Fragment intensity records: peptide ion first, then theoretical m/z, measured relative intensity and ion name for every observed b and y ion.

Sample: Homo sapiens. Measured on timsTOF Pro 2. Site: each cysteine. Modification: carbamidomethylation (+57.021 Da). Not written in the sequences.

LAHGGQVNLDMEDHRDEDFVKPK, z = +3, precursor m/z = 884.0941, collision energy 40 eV
379.209 545 b4
564.289 595 b6
618.397 421 y5
635.831 999 y10++
733.424 467 y6
823.386 590 y13++
837.394 917 b15++
959.429 512 b17++
1016.943 458 b18++
1136.537 433 y19++
1165.047 537 y20++
1204.058 607 b21++
1252.585 537 b22++
1380.621 438 b13

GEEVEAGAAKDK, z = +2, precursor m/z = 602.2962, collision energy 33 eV
316.114 999 b3
589.330 868 y6
660.367 320 y7
743.321 668 b8
789.410 879 y8
888.479 337 y9
1017.521 537 y10

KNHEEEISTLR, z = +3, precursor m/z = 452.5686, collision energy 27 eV
288.203 136 y2
295.187 164 y5++
319.648 151 b5++
380.204 89 b3
384.170 110 b6++
389.251 153 y3
440.712 136 b7++
476.283 999 y4
484.228 316 b8++
509.247 204 b4
589.367 462 y5
591.293 154 b10++
614.302 180 y10++
638.289 79 b5
718.409 279 y6
767.332 194 b6
847.452 119 y7
880.416 101 b7
976.495 61 y8
1068.496 72 b9

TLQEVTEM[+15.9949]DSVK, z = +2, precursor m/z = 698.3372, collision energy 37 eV
343.198 999 b3
448.240 986 y4
472.240 841 b4
571.309 802 b5
595.276 946 y5
672.356 532 b6
724.318 697 y6
825.366 703 y7
924.434 848 y8
1053.477 795 y9
1063.461 500 b9
1181.535 579 y10

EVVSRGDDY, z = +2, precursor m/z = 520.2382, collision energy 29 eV
297.108 999 y2
625.258 352 y5
712.290 503 y6
811.358 844 y7
858.395 174 b8
910.427 372 y8

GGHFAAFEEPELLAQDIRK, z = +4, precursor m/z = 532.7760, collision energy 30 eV
330.195 748 y5++
399.178 369 b4
416.298 686 y3
470.215 417 b5
531.325 682 y4
541.252 156 b6
543.319 47 y9++
591.846 739 y10++
656.367 999 y11++
659.383 294 y5
688.320 682 b7
730.421 521 y6
817.363 336 b8
843.505 393 y7
946.405 388 b9

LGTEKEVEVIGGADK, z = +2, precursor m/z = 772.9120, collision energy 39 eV
262.140 815 y2
788.415 386 y8
886.452 999 b8
887.483 639 y9
1016.526 710 y10
1144.621 745 y11

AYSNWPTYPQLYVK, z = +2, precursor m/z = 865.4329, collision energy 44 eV
235.108 338 b2
409.245 474 y3
436.183 444 b4
522.329 257 y4
622.262 915 b5
650.387 257 y5
719.315 514 b6
747.440 455 y6
820.362 301 b7
910.503 305 y7
983.426 422 b8
1011.551 312 y8
1108.604 999 y9
1294.683 217 y10
1408.726 206 y11
1495.758 312 y12

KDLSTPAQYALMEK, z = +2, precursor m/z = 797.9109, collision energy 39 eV
357.213 999 b3
444.245 543 b4
545.293 632 b5
1050.529 580 y9
1188.626 514 b11
1238.609 543 y11
1448.709 713 b13

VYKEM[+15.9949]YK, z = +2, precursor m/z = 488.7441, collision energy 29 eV
263.139 328 b2
310.176 60 y2
391.234 273 b3
457.212 70 y3
520.277 210 b4
586.254 340 y4
667.312 384 b5
714.349 999 y5
830.375 103 b6
877.412 233 y6

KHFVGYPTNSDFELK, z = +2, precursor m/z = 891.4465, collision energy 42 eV
266.161 723 b2
512.298 999 b4
569.319 743 b5
732.383 333 b6
1050.510 320 y9
1270.595 544 y11
1369.663 967 y12
1516.732 871 y13

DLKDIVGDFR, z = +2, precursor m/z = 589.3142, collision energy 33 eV
322.187 489 y2
357.213 293 b3
472.240 999 b4
494.236 865 y4
585.324 391 b5
593.304 540 y5
684.393 443 b6
706.388 314 y6
821.415 572 y7

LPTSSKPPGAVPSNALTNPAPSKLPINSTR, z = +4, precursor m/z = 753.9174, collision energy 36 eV
312.192 999 b3
518.295 893 b11++
936.515 406 b10
1035.583 468 b11
1074.592 680 y21++
1112.642 580 y10
1404.748 144 b15